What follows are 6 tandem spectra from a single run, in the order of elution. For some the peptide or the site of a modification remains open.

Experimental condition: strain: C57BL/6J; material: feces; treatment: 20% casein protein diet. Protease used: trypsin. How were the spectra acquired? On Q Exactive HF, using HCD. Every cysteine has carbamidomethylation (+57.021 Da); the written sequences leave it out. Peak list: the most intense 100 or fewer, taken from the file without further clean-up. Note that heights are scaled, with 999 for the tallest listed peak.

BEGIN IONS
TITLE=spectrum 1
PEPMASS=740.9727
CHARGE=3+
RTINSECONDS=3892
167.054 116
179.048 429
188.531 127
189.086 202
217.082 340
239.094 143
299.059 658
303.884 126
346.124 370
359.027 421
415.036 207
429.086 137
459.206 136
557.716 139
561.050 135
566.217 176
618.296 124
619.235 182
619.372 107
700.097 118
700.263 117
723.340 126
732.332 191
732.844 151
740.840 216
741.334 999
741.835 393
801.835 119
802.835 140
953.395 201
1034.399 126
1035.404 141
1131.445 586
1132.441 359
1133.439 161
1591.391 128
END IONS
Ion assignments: 1131.45 = y9 | 179.05 = y1 | 346.12 = b3 | 1132.44 = y9 13C | 217.08 = b2 | 189.09 = a2 | 619.24 = b5 | 1133.44 = y9 13C2 | 1035.40 = y8 13C | 802.84 = b14-H2O 2+ | 557.72 = y9-NH3 2+ | 459.21 = b4 | 1034.40 = y8 | 801.84 = y13 2+
Assignment: SEELCPLTCPPNSHYEQC 90%

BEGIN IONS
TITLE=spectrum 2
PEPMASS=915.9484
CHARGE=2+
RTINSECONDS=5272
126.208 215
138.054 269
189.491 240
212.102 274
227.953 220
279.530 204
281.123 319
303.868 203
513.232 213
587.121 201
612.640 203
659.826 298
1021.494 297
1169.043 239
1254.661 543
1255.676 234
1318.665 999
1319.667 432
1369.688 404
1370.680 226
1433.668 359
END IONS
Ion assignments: 1318.67 = y12 | 1254.66 = y12-CH4SO | 1319.67 = y12 13C | 1369.69 = y13-CH4SO | 1433.67 = y13 | 281.12 = b3-H2O | 659.83 = y12 2+ | 1021.49 = y9 | 212.10 = b2 | 1370.68 = y13-CH4SO 13C | 513.23 = b5
Assignment: NPSVDPSLAEM[Oxidation]TEVAVR 90%

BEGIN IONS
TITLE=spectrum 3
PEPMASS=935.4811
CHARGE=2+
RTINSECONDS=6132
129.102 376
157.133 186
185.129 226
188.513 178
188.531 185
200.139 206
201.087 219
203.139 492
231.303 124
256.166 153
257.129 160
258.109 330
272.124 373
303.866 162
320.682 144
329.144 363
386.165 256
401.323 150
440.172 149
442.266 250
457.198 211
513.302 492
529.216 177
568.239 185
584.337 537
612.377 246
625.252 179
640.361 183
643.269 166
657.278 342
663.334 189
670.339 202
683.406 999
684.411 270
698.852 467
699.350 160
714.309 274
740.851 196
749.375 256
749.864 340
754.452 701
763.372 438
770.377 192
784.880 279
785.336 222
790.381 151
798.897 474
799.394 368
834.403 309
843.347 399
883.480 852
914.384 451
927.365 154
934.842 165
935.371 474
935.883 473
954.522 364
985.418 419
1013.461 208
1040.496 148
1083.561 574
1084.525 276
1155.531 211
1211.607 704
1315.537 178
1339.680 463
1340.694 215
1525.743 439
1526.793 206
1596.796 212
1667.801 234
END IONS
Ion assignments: 683.41 = b7 | 883.48 = b9 | 1211.61 = b12 | 754.45 = b8 | 1083.56 = b11 | 584.34 = b6 | 203.14 = y2 | 513.30 = b5 | 798.90 = b16 2+ | 698.85 = b14 2+ | 1339.68 = b13 | 1525.74 = b15 | 763.37 = b15 2+ | 272.12 = internal-EAA | 799.39 = b16 2+ 13C | 954.52 = b10 | 329.14 = internal-AEQ | 258.11 = internal-EQ | 834.40 = b17 2+ | 684.41 = b7 13C | 386.17 = internal-EQQ | 442.27 = b4 | 1667.80 = b17 | 185.13 = y2-H2O | 201.09 = internal-EA | 1340.69 = b13 13C | 1596.80 = b16 | 200.14 = b2 | 670.34 = b13 2+ | 770.38 = y8-NH3 | 699.35 = b14 2+ 13C | 256.17 = y3-H2O | 790.38 = b16-NH3 2+
Assignment: AKLEAAVAEAEQQGEAALA 99%

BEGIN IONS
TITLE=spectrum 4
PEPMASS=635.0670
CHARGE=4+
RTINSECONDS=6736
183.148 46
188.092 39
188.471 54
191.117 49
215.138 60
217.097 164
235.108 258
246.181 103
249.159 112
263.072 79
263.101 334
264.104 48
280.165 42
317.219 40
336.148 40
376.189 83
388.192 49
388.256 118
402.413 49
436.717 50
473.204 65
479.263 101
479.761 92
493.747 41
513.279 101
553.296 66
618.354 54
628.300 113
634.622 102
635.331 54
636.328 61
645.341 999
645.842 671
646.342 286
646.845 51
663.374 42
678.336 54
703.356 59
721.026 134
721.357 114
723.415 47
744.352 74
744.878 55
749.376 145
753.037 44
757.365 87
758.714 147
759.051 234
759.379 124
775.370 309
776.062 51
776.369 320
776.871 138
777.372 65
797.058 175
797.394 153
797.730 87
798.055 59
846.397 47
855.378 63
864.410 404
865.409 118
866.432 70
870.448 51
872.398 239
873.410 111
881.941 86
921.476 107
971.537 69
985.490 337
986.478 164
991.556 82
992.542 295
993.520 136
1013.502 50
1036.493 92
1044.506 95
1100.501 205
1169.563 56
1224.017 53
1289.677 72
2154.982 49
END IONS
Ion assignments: 645.34 = y12 2+ | 645.84 = y12 2+ 13C | 864.41 = y8 | 985.49 = b8 | 263.10 = b2 | 776.37 = y14 2+ | 775.37 = b6 | 646.34 = y12 2+ 13C2 | 235.11 = a2 | 759.05 = y20 3+ 13C | 797.06 = y21 3+ | 797.39 = y21 3+ 13C | 758.71 = y20 3+ | 749.38 = y7 | 776.87 = y14 2+ 13C | 721.03 = y19 3+ | 759.38 = y20 3+ 13C2 | 388.26 = y4 | 865.41 = y8 13C | 721.36 = y19 3+ 13C | 246.18 = y2 | 513.28 = internal-DIQR | 797.73 = y21 3+ 13C2 | 757.37 = b6-H2O | 376.19 = b3 | 1289.68 = y12 | 553.30 = y10 2+ | 777.37 = y14 2+ 13C2 | 473.20 = internal-DPLM[Oxidation] | 678.34 = y18 3+ | 618.35 = y6 | 646.85 = y12 2+ 13C3 | 436.72 = b7 2+ | 388.19 = b6 2+ | 264.10 = b2 13C | 846.40 = y8-H2O | 317.22 = y3
Assignment: FDIQRDPLM[Oxidation]DPSLKDMTEAAVK via the M+1 peak 99%

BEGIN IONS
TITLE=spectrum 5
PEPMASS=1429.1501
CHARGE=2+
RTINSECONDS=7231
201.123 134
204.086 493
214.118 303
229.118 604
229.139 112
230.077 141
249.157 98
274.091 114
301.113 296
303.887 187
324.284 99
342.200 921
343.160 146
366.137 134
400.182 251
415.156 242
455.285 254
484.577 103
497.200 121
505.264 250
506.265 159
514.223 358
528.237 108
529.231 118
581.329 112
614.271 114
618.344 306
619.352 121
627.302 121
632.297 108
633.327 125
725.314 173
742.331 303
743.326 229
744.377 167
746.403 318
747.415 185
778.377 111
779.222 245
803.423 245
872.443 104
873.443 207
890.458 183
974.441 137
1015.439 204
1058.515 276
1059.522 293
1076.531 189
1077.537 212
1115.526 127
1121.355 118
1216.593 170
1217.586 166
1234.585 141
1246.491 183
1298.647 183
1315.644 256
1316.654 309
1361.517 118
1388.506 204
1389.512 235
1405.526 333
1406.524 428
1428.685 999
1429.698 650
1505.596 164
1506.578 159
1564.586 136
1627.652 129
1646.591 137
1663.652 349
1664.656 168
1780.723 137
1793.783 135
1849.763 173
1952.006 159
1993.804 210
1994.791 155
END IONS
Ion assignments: 342.20 = b3 | 229.12 = b2 | 746.40 = b6 | 1316.65 = b12-NH3 | 618.34 = b5 | 301.11 = internal-DAN | 1059.52 = b9-NH3 | 1058.52 = b9-H2O | 1315.64 = b12-H2O | 455.29 = b4 | 400.18 = internal-DANV | 803.42 = b7 | 1077.54 = b9 13C | 1076.53 = b9 | 890.46 = b8 | 1216.59 = b11-H2O | 1217.59 = b11-H2O 13C | 1234.59 = b11 | 201.12 = a2 | 619.35 = b5 13C | 872.44 = b8-H2O
Assignment: VEILYQGSWGTVCDDSWDTKDANVV 90%

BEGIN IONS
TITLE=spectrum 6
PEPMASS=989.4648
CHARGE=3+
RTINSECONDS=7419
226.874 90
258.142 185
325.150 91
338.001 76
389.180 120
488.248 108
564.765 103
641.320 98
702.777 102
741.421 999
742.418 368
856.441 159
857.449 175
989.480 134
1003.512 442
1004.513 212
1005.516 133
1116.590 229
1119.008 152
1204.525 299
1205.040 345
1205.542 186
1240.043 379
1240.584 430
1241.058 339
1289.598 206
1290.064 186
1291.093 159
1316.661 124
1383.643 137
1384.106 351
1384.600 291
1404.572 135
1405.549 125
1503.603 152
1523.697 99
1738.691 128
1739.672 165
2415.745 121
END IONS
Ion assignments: 741.42 = y6 | 1003.51 = y8 | 1240.04 = y21 2+ | 742.42 = y6 13C | 1204.53 = y20 2+ | 1116.59 = y9 | 1004.51 = y8 13C | 1289.60 = y22 2+ | 258.14 = b3 | 856.44 = y7 | 1503.60 = b14 | 1383.64 = y24 2+ | 1404.57 = b13 | 1005.52 = y8 13C2 | 1316.66 = y11 | 389.18 = b4 | 488.25 = b5
Assignment: TVGMVAGDEETYEVFAELFDPVIQER, carrying a sodium ion in place of a proton (+21.982 Da) at an undetermined site 40%; or another sequence or form 60%